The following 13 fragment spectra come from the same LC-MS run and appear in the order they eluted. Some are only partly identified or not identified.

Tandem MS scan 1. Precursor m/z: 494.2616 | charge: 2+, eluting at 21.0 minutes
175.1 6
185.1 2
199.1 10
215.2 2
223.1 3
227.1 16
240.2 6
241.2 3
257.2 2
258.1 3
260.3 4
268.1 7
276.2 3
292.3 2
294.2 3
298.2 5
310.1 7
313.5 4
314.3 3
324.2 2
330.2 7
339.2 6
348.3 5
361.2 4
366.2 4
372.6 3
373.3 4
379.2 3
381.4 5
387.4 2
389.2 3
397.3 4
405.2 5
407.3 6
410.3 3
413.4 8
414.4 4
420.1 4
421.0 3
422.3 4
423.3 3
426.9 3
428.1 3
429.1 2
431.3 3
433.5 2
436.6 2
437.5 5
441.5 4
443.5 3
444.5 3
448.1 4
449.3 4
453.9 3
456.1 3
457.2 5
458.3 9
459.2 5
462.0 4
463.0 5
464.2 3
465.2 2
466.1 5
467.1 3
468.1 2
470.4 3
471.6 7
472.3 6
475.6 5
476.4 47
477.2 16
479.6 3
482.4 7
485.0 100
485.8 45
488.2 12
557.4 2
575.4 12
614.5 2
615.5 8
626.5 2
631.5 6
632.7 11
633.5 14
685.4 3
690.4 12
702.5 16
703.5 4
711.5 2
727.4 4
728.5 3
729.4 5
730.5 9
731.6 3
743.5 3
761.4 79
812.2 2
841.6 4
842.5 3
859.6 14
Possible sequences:
1) LIADSGGAQR (90%)
Peak annotations:
- 175.1: y1
- 199.1: a2
- 227.1: b2
- 298.2: b3
- 431.3: y4
- 485.0: p-H2O++
- 488.2: y5
- 575.4: y6
- 614.5: b7
- 685.4: b8
- 690.4: y7
- 761.4: y8

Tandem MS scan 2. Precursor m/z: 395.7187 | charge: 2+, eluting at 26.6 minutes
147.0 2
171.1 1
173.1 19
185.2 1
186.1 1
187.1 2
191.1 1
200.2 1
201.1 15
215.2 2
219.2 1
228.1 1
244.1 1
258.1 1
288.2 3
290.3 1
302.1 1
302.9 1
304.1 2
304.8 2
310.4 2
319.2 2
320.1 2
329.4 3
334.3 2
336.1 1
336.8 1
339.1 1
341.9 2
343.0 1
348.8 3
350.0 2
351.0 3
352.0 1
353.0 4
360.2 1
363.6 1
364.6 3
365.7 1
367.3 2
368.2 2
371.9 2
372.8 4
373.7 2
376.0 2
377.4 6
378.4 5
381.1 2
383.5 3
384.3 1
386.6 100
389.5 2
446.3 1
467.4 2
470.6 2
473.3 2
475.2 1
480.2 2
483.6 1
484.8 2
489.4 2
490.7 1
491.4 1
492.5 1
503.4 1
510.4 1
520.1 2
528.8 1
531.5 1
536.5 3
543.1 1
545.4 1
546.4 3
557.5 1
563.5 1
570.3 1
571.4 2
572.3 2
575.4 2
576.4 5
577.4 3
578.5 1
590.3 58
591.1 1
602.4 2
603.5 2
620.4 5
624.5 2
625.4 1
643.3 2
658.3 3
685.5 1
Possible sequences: unknown

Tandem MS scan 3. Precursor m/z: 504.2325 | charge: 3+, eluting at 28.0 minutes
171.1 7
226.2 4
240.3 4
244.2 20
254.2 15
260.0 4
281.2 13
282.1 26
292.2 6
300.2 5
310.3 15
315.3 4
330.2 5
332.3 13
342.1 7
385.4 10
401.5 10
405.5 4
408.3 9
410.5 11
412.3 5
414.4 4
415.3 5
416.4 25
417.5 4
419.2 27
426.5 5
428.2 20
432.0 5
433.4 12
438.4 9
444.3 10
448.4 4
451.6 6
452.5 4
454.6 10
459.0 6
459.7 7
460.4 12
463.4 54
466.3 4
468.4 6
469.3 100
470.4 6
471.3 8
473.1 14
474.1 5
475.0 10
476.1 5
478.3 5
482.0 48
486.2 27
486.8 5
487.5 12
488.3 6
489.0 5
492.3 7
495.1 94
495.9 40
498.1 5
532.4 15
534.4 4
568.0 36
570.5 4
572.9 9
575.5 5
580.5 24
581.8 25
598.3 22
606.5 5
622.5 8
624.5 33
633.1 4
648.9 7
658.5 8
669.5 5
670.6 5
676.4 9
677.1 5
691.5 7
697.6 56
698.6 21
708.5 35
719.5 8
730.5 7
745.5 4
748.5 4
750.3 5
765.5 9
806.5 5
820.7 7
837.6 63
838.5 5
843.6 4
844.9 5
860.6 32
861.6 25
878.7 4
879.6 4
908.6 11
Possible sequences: no confident match

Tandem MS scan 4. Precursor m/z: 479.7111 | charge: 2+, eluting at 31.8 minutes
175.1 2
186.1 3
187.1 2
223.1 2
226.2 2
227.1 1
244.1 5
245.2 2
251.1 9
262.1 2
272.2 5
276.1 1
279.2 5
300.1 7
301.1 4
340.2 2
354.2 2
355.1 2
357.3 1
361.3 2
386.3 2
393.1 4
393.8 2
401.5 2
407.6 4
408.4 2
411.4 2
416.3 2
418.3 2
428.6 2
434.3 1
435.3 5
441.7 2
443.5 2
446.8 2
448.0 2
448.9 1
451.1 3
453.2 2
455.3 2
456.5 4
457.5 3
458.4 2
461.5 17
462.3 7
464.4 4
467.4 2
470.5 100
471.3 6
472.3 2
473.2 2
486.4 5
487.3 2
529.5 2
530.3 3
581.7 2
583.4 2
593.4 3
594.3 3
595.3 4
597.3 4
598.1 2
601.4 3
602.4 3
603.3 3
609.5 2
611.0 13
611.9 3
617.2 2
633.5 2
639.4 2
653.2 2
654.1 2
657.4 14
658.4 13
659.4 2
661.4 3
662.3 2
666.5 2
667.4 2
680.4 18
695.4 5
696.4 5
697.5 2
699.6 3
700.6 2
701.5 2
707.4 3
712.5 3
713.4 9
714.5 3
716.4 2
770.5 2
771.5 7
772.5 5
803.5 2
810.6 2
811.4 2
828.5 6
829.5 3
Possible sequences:
1) DYSEYPGK (30%)
Peak annotations:
- 251.1: a2
- 279.2: b2
- 464.4: y4
- 470.5: p-H2O++
- 593.4: y5
- 680.4: y6

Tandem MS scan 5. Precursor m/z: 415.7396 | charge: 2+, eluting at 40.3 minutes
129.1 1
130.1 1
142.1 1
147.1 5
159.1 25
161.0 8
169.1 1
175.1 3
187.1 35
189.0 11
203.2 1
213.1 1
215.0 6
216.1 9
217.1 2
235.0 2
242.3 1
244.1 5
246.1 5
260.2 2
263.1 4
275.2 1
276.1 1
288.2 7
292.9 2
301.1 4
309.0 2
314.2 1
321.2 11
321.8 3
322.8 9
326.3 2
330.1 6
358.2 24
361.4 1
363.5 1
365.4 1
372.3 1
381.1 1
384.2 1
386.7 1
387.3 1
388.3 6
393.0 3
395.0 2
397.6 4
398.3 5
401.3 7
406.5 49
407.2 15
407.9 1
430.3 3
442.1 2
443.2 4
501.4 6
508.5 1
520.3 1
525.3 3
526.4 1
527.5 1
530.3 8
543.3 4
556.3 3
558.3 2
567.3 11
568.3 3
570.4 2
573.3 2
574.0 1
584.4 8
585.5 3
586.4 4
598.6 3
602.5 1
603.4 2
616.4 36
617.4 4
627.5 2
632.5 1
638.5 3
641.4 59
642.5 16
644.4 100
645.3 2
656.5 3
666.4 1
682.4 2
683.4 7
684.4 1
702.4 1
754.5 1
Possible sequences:
1) SVNELIR (90%)
Peak annotations:
- 159.1: a2
- 175.1: y1
- 187.1: b2
- 288.2: y2
- 301.1: b3
- 322.8: y5++
- 401.3: y3
- 406.5: p-H2O++
- 430.3: b4
- 525.3: b5-H2O
- 530.3: y4
- 543.3: b5
- 644.4: y5
- 645.3: y5 isotope
- 656.5: b6

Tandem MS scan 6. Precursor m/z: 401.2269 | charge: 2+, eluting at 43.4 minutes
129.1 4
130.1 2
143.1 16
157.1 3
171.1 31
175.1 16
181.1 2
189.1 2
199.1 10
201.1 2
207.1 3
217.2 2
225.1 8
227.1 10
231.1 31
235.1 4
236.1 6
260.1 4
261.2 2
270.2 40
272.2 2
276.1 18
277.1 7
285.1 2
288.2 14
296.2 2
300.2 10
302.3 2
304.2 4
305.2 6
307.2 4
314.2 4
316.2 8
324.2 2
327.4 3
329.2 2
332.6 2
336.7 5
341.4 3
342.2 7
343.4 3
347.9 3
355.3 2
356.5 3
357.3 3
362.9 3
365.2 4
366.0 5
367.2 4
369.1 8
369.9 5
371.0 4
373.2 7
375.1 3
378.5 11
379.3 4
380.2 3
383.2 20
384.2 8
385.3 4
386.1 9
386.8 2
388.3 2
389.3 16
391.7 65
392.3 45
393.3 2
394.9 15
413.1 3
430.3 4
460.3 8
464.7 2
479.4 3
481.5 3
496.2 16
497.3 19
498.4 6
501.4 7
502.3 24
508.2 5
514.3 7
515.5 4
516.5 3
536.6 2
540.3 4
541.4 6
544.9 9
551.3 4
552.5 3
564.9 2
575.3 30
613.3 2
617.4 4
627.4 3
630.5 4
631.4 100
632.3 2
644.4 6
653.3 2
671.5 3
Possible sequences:
1) AVEVDLR (45%)
Peak annotations:
- 143.1: a2
- 157.1: y1-H2O
- 171.1: b2
- 175.1: y1
- 270.2: y2-H2O
- 272.2: a3
- 288.2: y2
- 300.2: b3
- 392.3: p-H2O++
- 496.2: b5-H2O
- 502.3: y4
- 514.3: b5
- 613.3: y5-H2O
- 627.4: b6
- 631.4: y5
- 632.3: y5 isotope

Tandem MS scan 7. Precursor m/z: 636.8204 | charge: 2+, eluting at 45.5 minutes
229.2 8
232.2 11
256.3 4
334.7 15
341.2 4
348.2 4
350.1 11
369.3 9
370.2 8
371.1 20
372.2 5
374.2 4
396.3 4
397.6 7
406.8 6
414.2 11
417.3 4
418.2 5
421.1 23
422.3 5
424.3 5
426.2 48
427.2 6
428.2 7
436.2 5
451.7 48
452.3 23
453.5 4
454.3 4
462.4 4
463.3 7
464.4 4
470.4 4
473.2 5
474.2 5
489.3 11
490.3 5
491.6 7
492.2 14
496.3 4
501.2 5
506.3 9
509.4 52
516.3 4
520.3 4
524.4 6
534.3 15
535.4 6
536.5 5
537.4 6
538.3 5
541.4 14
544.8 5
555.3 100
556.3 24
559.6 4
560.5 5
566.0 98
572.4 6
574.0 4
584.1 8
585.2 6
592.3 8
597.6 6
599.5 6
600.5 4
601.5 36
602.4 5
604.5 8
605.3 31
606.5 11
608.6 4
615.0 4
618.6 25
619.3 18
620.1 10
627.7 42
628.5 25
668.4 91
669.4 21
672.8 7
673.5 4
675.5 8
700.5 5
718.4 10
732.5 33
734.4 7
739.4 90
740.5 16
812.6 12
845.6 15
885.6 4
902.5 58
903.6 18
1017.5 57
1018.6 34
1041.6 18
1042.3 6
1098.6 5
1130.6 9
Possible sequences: no peptide assigned

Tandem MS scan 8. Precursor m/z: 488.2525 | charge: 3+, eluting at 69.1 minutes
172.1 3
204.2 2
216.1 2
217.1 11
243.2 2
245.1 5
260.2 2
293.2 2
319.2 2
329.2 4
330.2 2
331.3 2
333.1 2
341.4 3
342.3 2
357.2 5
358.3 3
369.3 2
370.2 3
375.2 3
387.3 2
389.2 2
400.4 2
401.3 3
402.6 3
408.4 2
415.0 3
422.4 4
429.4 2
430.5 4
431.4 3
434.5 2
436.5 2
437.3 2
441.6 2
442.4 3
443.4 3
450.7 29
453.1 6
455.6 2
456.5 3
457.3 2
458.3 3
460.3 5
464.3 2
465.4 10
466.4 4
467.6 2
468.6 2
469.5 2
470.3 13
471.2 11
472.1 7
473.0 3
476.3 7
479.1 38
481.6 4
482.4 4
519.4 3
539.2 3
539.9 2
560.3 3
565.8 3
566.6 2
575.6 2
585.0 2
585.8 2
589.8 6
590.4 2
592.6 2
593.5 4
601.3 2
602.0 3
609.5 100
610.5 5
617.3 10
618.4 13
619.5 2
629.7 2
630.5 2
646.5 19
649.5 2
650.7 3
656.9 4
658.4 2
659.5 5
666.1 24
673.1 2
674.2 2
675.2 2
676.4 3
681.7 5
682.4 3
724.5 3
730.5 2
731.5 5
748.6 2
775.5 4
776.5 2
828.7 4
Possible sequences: not identified

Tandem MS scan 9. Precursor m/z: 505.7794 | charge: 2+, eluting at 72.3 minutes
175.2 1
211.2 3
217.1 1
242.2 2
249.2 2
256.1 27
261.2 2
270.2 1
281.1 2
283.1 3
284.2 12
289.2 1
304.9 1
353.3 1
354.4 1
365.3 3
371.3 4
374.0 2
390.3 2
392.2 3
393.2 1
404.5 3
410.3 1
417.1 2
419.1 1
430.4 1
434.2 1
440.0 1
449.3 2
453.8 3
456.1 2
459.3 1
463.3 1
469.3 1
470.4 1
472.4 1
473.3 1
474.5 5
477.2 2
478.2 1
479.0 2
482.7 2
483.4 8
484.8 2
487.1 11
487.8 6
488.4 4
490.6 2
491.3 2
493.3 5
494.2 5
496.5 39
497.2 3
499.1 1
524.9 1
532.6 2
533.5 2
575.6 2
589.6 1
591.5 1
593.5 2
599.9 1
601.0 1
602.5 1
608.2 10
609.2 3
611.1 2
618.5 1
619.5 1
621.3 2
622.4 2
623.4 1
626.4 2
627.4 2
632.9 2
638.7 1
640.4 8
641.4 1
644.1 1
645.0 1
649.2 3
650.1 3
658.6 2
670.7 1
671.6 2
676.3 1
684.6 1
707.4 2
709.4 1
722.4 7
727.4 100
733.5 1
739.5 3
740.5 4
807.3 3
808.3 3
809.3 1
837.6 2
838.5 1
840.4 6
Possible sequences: no peptide assigned

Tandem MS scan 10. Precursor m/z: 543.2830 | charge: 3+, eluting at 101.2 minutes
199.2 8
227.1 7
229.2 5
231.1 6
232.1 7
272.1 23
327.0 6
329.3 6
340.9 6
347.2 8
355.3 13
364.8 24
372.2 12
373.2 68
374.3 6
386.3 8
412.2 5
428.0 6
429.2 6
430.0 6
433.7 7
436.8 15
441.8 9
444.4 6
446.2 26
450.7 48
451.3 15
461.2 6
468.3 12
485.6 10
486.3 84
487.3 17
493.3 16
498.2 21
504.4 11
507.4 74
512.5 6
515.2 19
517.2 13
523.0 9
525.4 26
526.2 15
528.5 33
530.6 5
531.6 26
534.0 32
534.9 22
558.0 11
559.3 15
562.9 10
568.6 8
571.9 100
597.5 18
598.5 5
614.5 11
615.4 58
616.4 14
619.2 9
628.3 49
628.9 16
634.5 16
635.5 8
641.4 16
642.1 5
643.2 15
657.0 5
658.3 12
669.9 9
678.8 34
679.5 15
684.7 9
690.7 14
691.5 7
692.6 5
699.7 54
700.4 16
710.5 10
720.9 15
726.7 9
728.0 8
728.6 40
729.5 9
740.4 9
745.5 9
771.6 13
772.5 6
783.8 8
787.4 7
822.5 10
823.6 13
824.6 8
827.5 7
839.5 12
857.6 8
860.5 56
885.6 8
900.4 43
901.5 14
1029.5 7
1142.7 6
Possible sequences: none found

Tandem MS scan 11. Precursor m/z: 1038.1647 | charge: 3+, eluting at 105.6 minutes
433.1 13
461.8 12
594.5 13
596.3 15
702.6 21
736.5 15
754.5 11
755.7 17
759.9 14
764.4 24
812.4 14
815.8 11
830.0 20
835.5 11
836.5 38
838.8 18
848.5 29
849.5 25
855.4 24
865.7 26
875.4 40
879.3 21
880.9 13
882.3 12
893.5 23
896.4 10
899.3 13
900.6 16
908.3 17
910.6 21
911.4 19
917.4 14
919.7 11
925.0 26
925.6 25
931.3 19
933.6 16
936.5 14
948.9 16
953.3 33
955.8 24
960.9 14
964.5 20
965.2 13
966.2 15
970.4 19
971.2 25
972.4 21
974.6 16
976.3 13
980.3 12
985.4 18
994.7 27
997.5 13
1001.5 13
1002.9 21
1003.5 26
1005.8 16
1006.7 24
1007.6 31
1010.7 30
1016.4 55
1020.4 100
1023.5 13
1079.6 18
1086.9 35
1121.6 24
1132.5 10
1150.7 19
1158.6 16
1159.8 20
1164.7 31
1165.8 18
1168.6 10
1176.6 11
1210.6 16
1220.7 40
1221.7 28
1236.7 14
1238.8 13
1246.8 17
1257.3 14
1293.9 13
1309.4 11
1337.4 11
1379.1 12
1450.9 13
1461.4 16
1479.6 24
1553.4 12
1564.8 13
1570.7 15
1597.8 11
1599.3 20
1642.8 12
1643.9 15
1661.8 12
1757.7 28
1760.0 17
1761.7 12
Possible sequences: unidentified

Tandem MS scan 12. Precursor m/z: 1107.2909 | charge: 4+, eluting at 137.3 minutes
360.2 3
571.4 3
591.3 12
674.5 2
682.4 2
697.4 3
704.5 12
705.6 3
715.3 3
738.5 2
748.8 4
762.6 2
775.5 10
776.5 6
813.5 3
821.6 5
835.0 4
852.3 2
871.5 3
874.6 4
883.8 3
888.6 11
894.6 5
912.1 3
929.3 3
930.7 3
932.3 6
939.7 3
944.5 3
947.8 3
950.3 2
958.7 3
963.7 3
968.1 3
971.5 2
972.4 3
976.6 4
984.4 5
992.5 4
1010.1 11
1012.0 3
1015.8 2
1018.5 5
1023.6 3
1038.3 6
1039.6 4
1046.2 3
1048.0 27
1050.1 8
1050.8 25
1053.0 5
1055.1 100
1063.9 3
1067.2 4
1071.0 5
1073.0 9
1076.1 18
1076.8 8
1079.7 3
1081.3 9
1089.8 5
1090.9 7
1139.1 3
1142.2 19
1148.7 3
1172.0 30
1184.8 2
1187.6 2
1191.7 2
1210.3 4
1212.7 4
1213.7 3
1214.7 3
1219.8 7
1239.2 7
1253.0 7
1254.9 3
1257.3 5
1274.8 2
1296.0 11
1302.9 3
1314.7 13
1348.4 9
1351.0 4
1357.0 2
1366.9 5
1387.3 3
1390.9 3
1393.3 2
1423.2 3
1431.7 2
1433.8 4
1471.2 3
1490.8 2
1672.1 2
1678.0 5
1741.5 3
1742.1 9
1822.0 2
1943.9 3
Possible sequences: no peptide assigned

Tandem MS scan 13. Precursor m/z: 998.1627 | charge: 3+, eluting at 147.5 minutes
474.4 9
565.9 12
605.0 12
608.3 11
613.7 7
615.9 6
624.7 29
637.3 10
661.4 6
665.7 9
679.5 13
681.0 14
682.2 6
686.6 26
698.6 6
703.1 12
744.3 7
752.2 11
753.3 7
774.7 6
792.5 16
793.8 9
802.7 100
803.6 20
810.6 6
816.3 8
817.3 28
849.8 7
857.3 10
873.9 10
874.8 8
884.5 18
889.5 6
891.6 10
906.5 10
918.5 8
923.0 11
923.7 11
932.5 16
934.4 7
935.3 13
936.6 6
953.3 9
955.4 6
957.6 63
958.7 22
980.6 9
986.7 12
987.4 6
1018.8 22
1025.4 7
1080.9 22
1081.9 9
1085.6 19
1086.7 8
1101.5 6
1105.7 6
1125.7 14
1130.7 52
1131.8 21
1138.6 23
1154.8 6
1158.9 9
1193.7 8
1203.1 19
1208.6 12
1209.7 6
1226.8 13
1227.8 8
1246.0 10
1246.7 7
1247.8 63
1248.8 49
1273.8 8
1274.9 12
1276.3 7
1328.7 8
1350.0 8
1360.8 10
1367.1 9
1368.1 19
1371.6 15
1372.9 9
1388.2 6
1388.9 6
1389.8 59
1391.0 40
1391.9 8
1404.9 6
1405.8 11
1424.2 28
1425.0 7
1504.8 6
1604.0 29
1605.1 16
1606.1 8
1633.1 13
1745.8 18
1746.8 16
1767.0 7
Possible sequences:
1) AGQAVSDDIEVGMMVEIPSTAVIADQFAK (90%)
2) HPLEGYLFPATYPFNDPDTSLEDIIK (5%)
Peak annotations (top candidate):
- 608.3: y5
- 624.7: y12++
- 661.4: y6-H2O
- 679.5: y6
- 681.0: y13++
- 703.1: b14++
- 744.3: b8
- 792.5: y7
- 817.3: b16++
- 857.3: b9
- 873.9: b17++
- 891.6: y8
- 986.7: b10
- 1085.6: b11
- 1086.7: b11 isotope
- 1247.8: y12
- 1248.8: y12 isotope
- 1273.8: b13
- 1360.8: y13
- 1388.2: b27++
- 1404.9: b14
- 1745.8: b17
- 1746.8: b17 isotope

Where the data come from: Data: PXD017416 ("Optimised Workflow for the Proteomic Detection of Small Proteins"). Organism(s): Bacillus subtilis subsp. subtilis str. 168. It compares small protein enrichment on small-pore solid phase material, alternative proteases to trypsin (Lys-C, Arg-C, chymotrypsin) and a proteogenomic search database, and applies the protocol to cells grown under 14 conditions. Recorded for this sample: strain: 168 trp+; material: cells; extract: trypsin digest; method: LTQ Orbitrap Elite, CID. The digest was prepared with trypsin. For these spectra the fragmentation method was CID. Fragment masses are of low resolution, good to about 0.5 m/z.